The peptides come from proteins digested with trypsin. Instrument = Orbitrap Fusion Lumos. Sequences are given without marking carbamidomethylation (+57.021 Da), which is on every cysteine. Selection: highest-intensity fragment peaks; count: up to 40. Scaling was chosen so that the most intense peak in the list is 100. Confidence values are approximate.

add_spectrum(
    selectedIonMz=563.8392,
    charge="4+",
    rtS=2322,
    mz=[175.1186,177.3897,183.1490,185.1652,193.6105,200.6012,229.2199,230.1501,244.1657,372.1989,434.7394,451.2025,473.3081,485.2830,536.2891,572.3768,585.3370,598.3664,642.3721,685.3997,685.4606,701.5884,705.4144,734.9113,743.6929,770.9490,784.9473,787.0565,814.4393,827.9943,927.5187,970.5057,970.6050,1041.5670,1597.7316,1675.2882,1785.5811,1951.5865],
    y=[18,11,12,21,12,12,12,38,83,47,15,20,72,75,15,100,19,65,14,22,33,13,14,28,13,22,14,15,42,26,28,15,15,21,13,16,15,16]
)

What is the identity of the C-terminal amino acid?
That is lysine (K).

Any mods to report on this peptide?
No, none to report.

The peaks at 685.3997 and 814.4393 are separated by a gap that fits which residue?
The distance between the peaks is 129.0396, which fits the residue mass of glutamate (E), 129.0426.

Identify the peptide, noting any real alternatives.
RNTLISELNKIEGVIVTKPK
Reliability: confident

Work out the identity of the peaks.
244.17 is y2; 473.31 is y4; 572.38 is y5; 685.46 is y6; 827.99 is y15^2+; 372.20 is b3; 485.28 is b4; 598.37 is b5; 685.40 is b6; 814.44 is b7; 927.52 is b8; 1041.57 is b9; 585.34 is b10^2+; 734.91 is b13^2+; 230.15 is internal TK

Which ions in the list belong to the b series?
b3, b4, b5, b6, b7, b8, b9, b10 and b13.

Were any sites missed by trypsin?
2, C-terminal to R1 and K10.

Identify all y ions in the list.
y2, y4, y5, y6 and y15.